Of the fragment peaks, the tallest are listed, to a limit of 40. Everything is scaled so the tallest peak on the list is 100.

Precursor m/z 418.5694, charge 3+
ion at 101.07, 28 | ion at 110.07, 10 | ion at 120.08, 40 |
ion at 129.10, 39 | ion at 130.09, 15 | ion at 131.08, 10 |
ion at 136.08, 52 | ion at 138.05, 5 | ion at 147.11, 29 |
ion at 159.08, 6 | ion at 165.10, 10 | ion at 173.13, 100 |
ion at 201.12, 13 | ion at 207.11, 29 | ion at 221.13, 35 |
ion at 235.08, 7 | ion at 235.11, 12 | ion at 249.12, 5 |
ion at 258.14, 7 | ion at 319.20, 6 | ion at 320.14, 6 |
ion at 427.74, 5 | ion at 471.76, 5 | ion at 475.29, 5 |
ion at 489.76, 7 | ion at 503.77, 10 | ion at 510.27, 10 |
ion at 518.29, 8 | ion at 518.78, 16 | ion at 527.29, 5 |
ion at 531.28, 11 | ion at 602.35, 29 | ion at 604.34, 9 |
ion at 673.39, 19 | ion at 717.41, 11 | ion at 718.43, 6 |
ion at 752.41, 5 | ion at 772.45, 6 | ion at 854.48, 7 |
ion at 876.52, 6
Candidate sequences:
* TVQAHLESLQK (good)
Bond coverage: 5 of 10
Residues whose order the peaks leave open: T1-V2, Q3-A4, L6-E7, S8-Q10
Explained peaks:
- imm(Q), 101.07
- imm(H), 110.07
- y1-H2O, 129.10
- y1-NH3, 130.09
- y1, 147.11
- a2, 173.13
- b2, 201.12
- y2-NH3, 258.14
- y7++, 427.74
- y4, 475.29
- y9-H2O++, 518.29
- y9-NH3++, 518.78
- y9++, 527.29
- y6, 717.41
- y7, 854.48

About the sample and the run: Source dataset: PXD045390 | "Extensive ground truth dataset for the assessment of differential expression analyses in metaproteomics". Proteolysis was carried out with trypsin. Fragment spectra were generated by HCD and measured on Orbitrap Exploris 480.